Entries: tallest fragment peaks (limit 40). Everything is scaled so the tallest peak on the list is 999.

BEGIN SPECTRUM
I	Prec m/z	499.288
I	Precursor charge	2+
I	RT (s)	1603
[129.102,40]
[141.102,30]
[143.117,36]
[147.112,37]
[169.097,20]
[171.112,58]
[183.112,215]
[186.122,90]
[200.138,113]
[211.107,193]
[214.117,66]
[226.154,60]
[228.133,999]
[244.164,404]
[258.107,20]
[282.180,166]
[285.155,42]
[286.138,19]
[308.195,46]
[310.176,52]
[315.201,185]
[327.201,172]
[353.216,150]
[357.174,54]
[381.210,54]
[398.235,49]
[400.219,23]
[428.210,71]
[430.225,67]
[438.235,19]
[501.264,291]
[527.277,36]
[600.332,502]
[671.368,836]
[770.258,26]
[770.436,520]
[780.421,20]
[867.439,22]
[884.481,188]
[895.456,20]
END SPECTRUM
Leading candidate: LNVAVADAPK
Probability: 99%
Formula: C44H76N12O14
Bond coverage: 9 of 9
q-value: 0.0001
Protein: Lysine--tRNA ligase (kars-1, Q22099)
Position in protein: 34-43
Organism: Caenorhabditis elegans
Annotated peaks: 129.102 (y1-H2O); 141.102 (internal AP-CO); 143.117 (internal VA-CO); 147.112 (y1); 169.097 (internal AP); 171.112 (internal VA); 186.122 (internal NV-CO); 200.138 (a2); 211.107 (b2-NH3); 214.117 (internal NV); 226.154 (y2-H2O); 228.133 (b2); 244.164 (y2); 258.107 (internal ADA); 285.155 (internal NVA); 286.138 (internal VAD); 310.176 (b3-NH3); 315.201 (y3); 327.201 (b3); 357.174 (internal AVAD); 381.210 (b4-NH3); 398.235 (b4); 430.225 (y4); 501.264 (y5); 600.332 (y6); 671.368 (y7); 770.436 (y8); 884.481 (y9)

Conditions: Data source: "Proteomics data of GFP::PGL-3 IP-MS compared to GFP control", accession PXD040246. Sample: Caenorhabditis elegans. The sample: material: embryos; treatment: heat stress (26 °C); extract: GFP-Trap immunoprecipitation. enzyme=trypsin. How were the spectra acquired? On Orbitrap Exploris 480, using HCD.